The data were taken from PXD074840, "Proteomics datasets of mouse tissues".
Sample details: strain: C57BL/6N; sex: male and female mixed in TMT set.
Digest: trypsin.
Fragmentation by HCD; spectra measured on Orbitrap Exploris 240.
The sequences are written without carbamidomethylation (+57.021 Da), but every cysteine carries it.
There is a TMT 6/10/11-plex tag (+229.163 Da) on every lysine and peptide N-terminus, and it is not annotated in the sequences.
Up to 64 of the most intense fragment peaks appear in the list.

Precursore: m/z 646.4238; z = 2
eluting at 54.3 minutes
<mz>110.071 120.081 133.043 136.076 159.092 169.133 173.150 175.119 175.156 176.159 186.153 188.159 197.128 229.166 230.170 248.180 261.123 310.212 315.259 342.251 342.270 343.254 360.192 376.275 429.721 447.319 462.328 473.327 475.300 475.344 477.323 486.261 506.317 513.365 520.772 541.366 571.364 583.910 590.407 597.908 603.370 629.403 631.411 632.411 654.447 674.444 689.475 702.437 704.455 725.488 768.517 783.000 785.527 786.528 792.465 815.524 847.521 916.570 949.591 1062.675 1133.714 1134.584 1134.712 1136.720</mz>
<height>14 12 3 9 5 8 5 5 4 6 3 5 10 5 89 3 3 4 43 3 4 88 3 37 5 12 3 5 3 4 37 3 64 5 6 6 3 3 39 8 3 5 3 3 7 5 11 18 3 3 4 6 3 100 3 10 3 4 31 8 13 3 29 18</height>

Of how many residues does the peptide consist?
Length: 7 residues.

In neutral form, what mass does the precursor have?
1290.833 Da, the result of (m/z minus 1.00728) times 2.

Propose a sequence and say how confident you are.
{"LYPVLTK": "99%"}

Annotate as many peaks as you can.
- y5, 786.53
- whole tag, 230.17
- b1, 343.25
- b2, 506.32
- a1, 315.26
- y3, 590.41
- y2, 477.32
- y1, 376.28
- y6, 949.59
- b4, 702.44
- y4, 689.48
- b5, 815.52
- internal-PV, 197.13
- imm Y, 136.08
- internal-PV-CO, 169.13
- a4, 674.44
- internal-PVL, 310.21
- b6, 916.57
- y5-H2O, 768.52
- internal-YPV, 360.19
- b3, 603.37
- internal-YP, 261.12
- y6^2+, 475.30

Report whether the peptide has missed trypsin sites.
Missed cleavages: none.

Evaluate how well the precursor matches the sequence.
Theoretical m/z = 646.4231, thus error = +1.0 ppm.

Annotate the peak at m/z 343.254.
m/z 343.254, ion b1, the first residue (L), charge 1+.

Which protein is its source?
Peroxisomal membrane protein 2 (Pxmp2, P42925), residues 31 to 37.